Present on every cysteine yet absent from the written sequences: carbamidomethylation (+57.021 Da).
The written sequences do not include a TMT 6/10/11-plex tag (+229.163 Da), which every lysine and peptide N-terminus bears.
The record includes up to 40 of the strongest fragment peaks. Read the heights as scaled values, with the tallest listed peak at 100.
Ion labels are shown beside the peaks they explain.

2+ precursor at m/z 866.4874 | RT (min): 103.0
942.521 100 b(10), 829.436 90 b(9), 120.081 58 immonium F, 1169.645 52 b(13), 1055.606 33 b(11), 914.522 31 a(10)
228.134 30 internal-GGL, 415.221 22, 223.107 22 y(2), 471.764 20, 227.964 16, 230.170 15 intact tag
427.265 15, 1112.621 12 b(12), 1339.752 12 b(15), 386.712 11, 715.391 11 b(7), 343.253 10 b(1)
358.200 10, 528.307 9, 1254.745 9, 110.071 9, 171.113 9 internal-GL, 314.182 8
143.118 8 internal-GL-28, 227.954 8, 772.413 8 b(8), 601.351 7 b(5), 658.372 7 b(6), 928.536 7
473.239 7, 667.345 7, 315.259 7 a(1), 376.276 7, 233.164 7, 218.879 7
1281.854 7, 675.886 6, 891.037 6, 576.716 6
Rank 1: IGGSGGGGGLLGGLGGLFG
Confidence: 0.99
Formula: C74[13C]4H127N20[15N]O23 | Calculated mass: 1730.9518 Da | Precursor mass error: +4.9 ppm | Protein: LD17368p (Osi6, Q9XZ15) | Organism: Drosophila melanogaster | Precursor neutral mass: 1730.960 Da | Peptide ends: one end was not made by the enzyme | Order taken from the database: G2-G5, L14-G15, G16-L17, F18-G19

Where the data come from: Species: Drosophila melanogaster. Experimental condition: material: embryos; time: 18-24 h after egg laying; extract: anti-HA immunoprecipitation; mixed conditions: BRWD3-HA IP and Oregon-R control IP, 3 replicates each. The proteins had been digested by trypsin. Mass spectrometer Orbitrap Fusion, fragmentation HCD.